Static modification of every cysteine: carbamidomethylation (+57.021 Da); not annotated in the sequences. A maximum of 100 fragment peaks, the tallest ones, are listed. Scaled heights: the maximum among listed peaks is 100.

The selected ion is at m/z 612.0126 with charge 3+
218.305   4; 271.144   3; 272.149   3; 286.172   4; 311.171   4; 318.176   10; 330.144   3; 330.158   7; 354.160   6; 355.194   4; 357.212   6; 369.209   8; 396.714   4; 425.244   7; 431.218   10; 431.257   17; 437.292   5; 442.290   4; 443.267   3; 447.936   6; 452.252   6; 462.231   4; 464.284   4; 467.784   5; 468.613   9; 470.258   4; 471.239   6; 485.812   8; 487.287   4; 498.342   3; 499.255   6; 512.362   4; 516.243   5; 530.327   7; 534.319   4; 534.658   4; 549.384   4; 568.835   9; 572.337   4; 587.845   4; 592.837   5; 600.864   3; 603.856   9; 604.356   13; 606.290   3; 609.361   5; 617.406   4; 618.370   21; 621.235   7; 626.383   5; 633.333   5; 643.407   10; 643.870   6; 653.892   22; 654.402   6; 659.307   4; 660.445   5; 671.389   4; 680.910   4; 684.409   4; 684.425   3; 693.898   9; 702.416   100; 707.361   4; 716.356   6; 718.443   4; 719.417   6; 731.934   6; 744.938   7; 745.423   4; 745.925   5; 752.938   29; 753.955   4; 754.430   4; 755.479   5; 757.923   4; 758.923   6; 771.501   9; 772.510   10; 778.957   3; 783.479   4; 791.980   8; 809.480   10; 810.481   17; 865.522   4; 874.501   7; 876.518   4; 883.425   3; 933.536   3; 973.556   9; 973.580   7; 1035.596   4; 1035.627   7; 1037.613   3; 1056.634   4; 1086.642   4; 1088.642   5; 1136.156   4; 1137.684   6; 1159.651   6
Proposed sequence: SELTPAVTTYKLVINGK
Confidence: very strong
Other contenders: nothing close
Modifications: none
Calculated mass: 1833.0248 Da
Bonds covered: 13 of 16
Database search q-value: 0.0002
Protein: Immunoglobulin G-binding protein G (spg, P06654)
Order taken from the database: S1-E2, N15-K17
Peak annotations:
y3	318.18
int TPAV	369.21
b4	431.22
y4	431.26
y8++	467.78
int PAVTT	470.26
y5	530.33
y10++	568.84
y11-H2O++	609.36
y11++	618.37
y6-NH3	626.38
y6	643.41
y12++	653.89
y13-NH3++	693.90
y13++	702.42
y14++	752.94
b14++	758.92
y7	771.50
y15++	809.48
y9	1035.63

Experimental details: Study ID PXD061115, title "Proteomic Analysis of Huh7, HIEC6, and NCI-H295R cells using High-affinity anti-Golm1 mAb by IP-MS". This sample is of Homo sapiens origin. Digest: trypsin. For these measurements the instrument was Bruker Daltonics timsTOF series.